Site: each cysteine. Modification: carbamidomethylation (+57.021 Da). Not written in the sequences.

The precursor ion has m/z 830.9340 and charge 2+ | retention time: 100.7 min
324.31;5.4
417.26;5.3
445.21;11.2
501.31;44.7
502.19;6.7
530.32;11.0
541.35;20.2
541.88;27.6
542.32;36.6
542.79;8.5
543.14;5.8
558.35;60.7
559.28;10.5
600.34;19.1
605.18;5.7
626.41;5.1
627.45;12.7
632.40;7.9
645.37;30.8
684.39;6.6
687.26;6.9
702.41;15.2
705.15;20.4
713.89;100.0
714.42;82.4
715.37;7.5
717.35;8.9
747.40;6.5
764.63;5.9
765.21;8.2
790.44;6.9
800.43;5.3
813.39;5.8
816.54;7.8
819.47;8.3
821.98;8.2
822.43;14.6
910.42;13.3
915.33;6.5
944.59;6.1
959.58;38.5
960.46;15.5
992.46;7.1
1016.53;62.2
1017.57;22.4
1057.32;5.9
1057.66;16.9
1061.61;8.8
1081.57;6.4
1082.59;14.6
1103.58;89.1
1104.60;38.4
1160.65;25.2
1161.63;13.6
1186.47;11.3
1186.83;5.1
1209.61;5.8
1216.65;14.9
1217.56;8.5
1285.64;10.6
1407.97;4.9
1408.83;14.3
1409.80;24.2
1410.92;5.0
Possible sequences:
- YAPLLSGPFDVPSAAR (confidence 0.99)
Modified residues: none
Elemental formula: C77H117N19O22
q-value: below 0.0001
Assignments: a4 at 417.26, b4 at 445.21, y5 at 501.31, y5 iso1 at 502.19, a5 at 530.32, b5-NH3 at 541.35, b5 at 558.35, b5 iso1 at 559.28, y6 at 600.34, b6-H2O at 627.45, b6 at 645.37, b7-H2O at 684.39, b7 at 702.41, y14-H2O++ at 705.15, y14++ at 713.89, y7 at 715.37, prec-H2O++ at 821.98, y9 at 959.58, y9 iso1 at 960.46, y10 at 1016.53, y10 iso1 at 1017.57, b10 at 1061.61, y11 at 1103.58, y11 iso1 at 1104.60, b11 at 1160.65, b11 iso1 at 1161.63, y12 at 1216.65, y12 iso1 at 1217.56, y14-H2O at 1408.83, y14-NH3 at 1409.80, y14-NH3 iso1 at 1410.92

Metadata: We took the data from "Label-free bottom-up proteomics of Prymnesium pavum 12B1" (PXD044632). The sample under study is from Prymnesium parvum. Sample conditions: strain: 12B1; material: lyophilized cell pellet; extract: tryptic peptides (urea/SDS lysate). Enzymatic digestion was performed using trypsin. Instrument = Orbitrap Fusion; fragmentation = CID. Fragments were measured at unit resolution, so match them within 0.5 m/z.